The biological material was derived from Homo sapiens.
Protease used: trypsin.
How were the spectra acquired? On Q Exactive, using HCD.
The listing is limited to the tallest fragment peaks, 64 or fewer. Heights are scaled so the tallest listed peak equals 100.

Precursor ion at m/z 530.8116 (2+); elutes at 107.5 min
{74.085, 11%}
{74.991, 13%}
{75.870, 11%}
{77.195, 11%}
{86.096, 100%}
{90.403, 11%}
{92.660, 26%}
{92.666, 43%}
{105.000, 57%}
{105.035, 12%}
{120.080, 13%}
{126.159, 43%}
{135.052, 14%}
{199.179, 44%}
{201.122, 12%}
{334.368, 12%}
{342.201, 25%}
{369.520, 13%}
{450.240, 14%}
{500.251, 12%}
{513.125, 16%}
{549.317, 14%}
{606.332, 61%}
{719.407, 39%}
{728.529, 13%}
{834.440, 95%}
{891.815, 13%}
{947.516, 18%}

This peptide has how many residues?
Length: 10 residues.

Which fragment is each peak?
450.24: y4
549.32: y5
606.33: y6
719.41: y7
834.44: y8
947.52: y9
342.20: b3
199.18: a2
86.10: imm(L/I)
120.08: imm(F)

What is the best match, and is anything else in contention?
LIDIGVAGFR
ID confidence: 0.99

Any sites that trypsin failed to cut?
None.